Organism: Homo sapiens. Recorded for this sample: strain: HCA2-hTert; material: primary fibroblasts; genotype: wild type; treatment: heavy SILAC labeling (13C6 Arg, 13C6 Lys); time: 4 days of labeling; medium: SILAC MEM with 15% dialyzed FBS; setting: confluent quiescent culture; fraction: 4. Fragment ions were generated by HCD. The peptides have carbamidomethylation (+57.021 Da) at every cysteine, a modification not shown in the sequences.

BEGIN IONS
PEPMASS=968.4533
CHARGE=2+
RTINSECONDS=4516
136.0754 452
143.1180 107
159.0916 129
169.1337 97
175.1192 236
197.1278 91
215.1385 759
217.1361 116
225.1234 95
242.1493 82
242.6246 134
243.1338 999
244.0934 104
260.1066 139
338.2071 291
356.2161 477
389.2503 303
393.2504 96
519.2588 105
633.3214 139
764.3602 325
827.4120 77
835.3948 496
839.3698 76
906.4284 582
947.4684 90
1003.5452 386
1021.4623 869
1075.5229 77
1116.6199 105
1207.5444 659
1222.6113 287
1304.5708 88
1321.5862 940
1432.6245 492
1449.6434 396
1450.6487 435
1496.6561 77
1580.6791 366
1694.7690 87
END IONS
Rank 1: EILMQNWDAAMEDLTR
Posterior probability: 99%
Molecular formula: C82H130N22O28S2
Error: +2.8 ppm
Matched intensity: 78%
From protein: Eukaryotic translation initiation factor 3 subunit E (EIF3E, P60228)
Residues: 176-191
Protein's organism: Homo sapiens
Neutral mass: 1934.892 Da
Matched peaks: 243.1338: b2; 1321.5862: y11; 1021.4623: y9; 215.1385: a2; 1207.5444: y10; 906.4284: y8; 835.3948: y7; 1432.6245: b12; 356.2161: b3; 1450.6487: y12 isotope; 1449.6434: y12; 1580.6791: y13; 764.3602: y6; 389.2503: y3; 338.2071: b3-H2O; 175.1192: y1; 633.3214: y5; 260.1066: int(MQ); 159.0916: imm. W; 225.1234: b2-H2O; 1304.5708: y11-NH3